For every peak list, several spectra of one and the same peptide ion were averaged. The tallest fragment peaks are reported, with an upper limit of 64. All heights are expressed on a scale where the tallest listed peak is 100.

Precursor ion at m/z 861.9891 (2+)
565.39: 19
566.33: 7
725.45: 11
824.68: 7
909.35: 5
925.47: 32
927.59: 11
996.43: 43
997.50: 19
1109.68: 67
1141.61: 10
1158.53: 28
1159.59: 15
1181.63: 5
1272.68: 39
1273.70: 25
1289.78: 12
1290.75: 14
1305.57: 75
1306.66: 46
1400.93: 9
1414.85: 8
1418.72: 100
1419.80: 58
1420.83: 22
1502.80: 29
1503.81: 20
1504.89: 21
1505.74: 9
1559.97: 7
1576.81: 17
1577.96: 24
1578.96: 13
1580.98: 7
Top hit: (itraq8)-LFC(cam)AEAIYK(itraq8)
Confidence in the match: 99%
Modified residues: an iTRAQ 8-plex tag on the N-terminus, carbamidomethylation on C3 and an iTRAQ 8-plex tag on K9
Calculated monoisotopic mass: 1721.9636 Da
Share of listed intensity explained: 53%
Cleavages seen: 8 of 8
Order not shown by the fragments: none
Ions assigned:
565.39 → b2
566.33 → b2 iso1
725.45 → b3
925.47 → b5
927.59 → y5
996.43 → b6
997.50 → b6 iso1
1109.68 → b7
1141.61 → y7-NH3
1158.53 → y7
1159.59 → y7 iso1
1272.68 → b8
1273.70 → b8 iso1
1305.57 → y8
1306.66 → y8 iso1

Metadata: Biological source: Arabidopsis thaliana. Fragmentation type: CID. MS2 resolution: low (0.5 m/z tolerance).